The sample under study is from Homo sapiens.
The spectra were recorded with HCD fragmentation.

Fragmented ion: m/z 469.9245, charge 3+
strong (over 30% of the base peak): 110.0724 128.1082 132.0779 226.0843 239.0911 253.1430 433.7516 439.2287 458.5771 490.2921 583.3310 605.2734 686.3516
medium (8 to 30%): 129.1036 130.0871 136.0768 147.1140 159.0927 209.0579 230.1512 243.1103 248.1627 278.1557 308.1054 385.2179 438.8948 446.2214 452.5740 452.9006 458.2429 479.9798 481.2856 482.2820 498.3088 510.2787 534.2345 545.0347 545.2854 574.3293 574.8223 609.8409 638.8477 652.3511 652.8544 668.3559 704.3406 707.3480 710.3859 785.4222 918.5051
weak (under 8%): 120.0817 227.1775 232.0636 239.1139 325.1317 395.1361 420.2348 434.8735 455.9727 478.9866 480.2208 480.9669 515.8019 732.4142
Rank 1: NQWLRPDIHTK
Probability correct: 0.99
Formula: C63H98N20O17
Monoisotopic mass: 1406.7419 Da
Intensity explained: 39%
From protein: Zinc finger protein 483 (ZNF483, Q8TF39)
Position in protein: 78-88
Taxon: Homo sapiens
Observed mass: 1406.752 Da
Annotation: 110.0724 immonium H, 129.1036 y1-H2O, 130.0871 y1-NH3, 147.1140 y1, 159.0927 immonium W, 226.0843 b2-NH3, 230.1512 y2-H2O, 243.1103 b2, 248.1627 y2, 385.2179 y3, 433.7516 y7++, 481.2856 y4-NH3, 490.2921 y8++, 498.3088 y4, 574.3293 y9-H2O++, 574.8223 y9-NH3++, 583.3310 y9++, 638.8477 y10-NH3++, 710.3859 y6